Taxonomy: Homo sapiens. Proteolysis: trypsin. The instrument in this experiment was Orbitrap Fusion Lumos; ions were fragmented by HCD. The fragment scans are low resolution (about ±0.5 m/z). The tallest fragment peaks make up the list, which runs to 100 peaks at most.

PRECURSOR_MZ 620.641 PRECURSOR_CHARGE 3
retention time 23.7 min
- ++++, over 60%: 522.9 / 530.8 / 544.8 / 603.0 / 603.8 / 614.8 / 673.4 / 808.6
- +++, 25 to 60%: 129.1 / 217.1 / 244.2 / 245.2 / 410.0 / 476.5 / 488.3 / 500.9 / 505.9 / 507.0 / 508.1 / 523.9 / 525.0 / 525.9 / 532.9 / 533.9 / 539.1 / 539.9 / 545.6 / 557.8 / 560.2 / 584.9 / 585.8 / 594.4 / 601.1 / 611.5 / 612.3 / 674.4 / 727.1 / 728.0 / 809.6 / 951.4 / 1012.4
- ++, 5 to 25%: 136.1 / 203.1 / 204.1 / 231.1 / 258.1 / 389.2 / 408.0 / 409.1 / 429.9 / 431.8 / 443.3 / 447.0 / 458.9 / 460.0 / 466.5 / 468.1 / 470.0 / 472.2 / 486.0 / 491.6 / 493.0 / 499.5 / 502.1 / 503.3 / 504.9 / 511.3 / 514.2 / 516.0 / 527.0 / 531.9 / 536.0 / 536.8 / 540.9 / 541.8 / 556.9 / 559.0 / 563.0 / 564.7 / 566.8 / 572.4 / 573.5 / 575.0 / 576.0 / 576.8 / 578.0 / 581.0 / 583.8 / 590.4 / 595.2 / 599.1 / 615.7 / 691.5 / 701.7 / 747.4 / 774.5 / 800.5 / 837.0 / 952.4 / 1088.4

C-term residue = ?
K, lysine.

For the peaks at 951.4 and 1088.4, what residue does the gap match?
Observed difference: 137.0. Matching residue: histidine (H). Residue mass: 137.1.

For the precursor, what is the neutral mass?
Neutral mass = 3 × (m/z − 1.00728) = 1858.901 Da.

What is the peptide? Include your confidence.
DEYACRVNHVTLSQPK
Match probability: 0.99

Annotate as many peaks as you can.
{"y1-H2O": 129.1, "immonium Y": 136.1, "a2": 217.1, "y2": 244.2, "b3": 408.0, "b8 2+": 476.5, "b9 2+": 544.8, "y5": 572.4, "b10 2+": 594.4, "precursor-H2O 3+": 614.8, "y6": 673.4, "y6 M+1": 674.4, "y12 2+": 691.5, "b12 2+": 701.7, "y13 2+": 727.1, "y14 2+": 808.6, "b8": 951.4, "b8 M+1": 952.4, "b9": 1088.4}

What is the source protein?
Beta-2-microglobulin (B2M, P61769), residues 96 to 111.

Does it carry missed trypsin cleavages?
The peptide has 1, after R6.

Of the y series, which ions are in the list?
y2, y5, y6, y12, y13 and y14.